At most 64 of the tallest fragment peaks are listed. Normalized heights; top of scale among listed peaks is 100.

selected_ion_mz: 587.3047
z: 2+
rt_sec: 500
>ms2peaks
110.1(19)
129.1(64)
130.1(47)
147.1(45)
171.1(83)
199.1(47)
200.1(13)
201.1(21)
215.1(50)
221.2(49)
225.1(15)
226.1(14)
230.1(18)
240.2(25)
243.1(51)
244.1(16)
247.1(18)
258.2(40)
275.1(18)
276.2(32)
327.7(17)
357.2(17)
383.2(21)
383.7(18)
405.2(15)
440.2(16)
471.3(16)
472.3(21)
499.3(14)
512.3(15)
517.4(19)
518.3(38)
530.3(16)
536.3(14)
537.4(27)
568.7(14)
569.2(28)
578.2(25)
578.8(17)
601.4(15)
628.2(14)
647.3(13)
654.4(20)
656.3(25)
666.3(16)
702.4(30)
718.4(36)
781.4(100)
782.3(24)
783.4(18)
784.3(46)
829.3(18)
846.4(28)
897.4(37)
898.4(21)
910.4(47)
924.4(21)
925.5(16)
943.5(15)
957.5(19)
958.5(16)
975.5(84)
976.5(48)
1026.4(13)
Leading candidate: VVEQAELEEK
Est. probability: 0.99
Other possibilities: -
Modifications: none
Formula: C50H84N12O20
Precursor mass error: +2.0 ppm
Matched intensity: 34%
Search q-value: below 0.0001
Protein match: Chromosome segregation ATPase-like protein (Nmar_1075, A9A4J3)
Location: 196-205
Taxon: Nitrosopumilus maritimus
Order taken from the database: none
Ions assigned: {"y1-H2O": 129.1, "y1": 147.1, "a2": 171.1, "b2": 199.1, "y2": 276.2, "y3": 405.2, "a5": 499.3, "y4": 518.3, "p-H2O 2+": 578.2, "y5": 647.3, "b6": 656.3, "y6": 718.4, "y7": 846.4, "y8-H2O": 957.5, "y8": 975.5, "y8 isotope": 976.5}

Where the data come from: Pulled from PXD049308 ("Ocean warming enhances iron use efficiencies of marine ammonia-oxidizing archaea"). organism=Nitrosopumilus maritimus SCM1. The sample: strain: SCM1; material: whole cells; medium: trace metal clean medium with 1 mM ammonia. Cleaved with trypsin. For these measurements the instrument was Orbitrap Fusion. Fragment tolerance: 0.5 m/z.